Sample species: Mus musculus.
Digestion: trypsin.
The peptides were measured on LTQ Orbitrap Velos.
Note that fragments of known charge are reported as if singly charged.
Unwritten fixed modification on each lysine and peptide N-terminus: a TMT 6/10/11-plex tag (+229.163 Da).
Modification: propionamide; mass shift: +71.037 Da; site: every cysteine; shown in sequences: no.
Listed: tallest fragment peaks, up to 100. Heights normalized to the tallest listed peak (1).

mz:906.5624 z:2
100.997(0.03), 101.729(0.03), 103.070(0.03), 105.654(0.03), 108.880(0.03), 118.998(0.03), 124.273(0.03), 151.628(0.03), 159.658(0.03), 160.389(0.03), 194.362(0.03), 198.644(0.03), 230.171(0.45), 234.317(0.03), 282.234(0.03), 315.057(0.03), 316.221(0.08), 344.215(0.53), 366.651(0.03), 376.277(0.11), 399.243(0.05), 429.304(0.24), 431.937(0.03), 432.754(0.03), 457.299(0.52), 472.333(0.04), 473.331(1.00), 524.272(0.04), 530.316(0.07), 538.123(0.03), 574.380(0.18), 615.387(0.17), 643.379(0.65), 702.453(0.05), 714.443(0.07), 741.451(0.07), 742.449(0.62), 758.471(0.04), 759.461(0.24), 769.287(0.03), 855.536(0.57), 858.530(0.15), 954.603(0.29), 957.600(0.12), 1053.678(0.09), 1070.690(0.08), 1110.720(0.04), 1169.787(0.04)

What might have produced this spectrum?
NLWVLVVGQTPK - very high

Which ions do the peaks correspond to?
230.17 (whole tag), 316.22 (a(1)), 344.22 (b(1)), 376.28 (y(1)), 399.24 (internal LWV), 429.30 (a(2)), 457.30 (b(2)), 473.33 (y(2)), 574.38 (y(3)), 615.39 (a(3)), 643.38 (b(3)), 741.45 (y(5)-H2O), 742.45 (b(4)), 759.46 (y(5)), 855.54 (b(5)), 858.53 (y(6)), 954.60 (b(6)), 957.60 (y(7)), 1053.68 (b(7)), 1070.69 (y(8))